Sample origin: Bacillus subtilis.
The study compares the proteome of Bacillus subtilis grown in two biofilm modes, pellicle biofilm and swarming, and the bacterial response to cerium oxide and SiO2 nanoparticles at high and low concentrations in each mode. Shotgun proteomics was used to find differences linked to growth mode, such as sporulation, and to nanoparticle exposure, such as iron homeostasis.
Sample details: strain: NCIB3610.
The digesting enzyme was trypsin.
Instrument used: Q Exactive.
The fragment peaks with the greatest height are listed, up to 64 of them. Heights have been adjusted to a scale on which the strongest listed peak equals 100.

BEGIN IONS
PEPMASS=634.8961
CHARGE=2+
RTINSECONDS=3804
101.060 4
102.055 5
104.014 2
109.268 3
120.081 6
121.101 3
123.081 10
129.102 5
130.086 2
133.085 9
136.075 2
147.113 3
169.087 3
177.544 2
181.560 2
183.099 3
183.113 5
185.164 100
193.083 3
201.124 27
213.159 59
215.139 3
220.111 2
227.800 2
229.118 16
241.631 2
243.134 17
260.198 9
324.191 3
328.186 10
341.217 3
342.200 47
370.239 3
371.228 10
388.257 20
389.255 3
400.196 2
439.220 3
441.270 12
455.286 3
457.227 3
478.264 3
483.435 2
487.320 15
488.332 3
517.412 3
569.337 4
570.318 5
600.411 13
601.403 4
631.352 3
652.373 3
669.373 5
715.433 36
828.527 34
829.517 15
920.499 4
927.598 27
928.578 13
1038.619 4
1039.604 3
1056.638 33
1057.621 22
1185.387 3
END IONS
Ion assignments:
102.055	imm E
129.102	y1-H2O
130.086	y1-NH3
147.113	y1
185.164	a2
201.124	internal EV-CO
213.159	b2
215.139	internal LE-CO
229.118	internal EV
243.134	internal LE
260.198	y2
324.191	b3-H2O
328.186	internal VLD
341.217	internal LVQ
342.200	b3
371.228	y3-NH3
388.257	y3
441.270	b4
455.286	y8-H2O(2+)
457.227	internal EVLD
487.320	y4
600.411	y5
669.373	b6
715.433	y6
828.527	y7
927.598	y8
1038.619	y9-H2O
1039.604	y9-NH3
1056.638	y9
Best hit: VLEVLDLVQLK (confidence 99%)
Modified residues: none
Elemental formula: C59H105N13O17
Calculated mass: 1267.7751 Da
Explained intensity: 77%
Bonds covered: 9 of 10
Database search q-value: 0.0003
Source protein: Cell division ATP-binding protein FtsE (ftsE, O34814)
Measured neutral mass: 1267.778 Da
Order not shown by the fragments: V1-L2